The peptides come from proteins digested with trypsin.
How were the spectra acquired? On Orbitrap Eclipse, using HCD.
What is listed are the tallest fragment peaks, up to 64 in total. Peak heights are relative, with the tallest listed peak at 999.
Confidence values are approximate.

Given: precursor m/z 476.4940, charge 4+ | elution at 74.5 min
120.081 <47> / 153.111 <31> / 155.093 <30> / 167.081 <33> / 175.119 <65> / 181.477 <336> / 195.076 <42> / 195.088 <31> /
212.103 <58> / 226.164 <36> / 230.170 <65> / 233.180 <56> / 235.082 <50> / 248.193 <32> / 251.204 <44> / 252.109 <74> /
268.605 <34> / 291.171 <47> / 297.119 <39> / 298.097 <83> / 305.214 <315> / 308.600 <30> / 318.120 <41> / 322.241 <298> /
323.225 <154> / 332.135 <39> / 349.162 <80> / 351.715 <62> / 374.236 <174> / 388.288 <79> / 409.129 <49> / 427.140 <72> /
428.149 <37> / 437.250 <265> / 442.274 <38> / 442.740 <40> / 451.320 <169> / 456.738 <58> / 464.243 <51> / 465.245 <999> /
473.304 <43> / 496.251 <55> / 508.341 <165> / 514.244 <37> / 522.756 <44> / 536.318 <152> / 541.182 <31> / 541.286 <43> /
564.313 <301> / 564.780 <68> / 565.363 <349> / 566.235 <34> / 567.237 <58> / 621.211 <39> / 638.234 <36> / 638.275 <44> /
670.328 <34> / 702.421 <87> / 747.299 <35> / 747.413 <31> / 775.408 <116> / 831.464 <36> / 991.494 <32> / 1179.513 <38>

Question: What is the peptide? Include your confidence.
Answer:
- [TMTpro]-C[Carbamidomethyl]VPNHC[Carbamidomethyl]EHGGK[TMTpro] [99%]

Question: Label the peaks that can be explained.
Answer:
451.32  y1
226.16  y1(2+)
508.34  y2
565.36  y3
702.42  y4
351.72  y4(2+)
831.46  y5
991.49  y6
496.25  y6(2+)
564.78  y7(2+)
670.33  y9(2+)
465.25  b1
564.31  b2
775.41  b4
456.74  b5(2+)
437.25  a1
536.32  a2
747.41  a4
195.09  int(HG)
212.10  int(PN)
252.11  int(NH)
298.10  int(HC[Carbamidomethyl])
349.16  int(PNH)
409.13  int(HC[Carbamidomethyl]E-18)
427.14  int(HC[Carbamidomethyl]E)
541.18  int(NHC[Carbamidomethyl]E)
638.23  int(PNHC[Carbamidomethyl]E)
305.21  tag ion

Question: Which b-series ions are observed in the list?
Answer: b1, b2, b4 and b5.

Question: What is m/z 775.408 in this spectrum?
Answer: m/z 775.408 represents b4, namely the first 4 residues (CVPN), charge 1+.

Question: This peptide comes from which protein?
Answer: Contactin-associated protein-like 2 (CNTNAP2, Q9UHC6, Homo sapiens), residues 558 to 568; the same sequence is also encoded elsewhere (other genes: 1).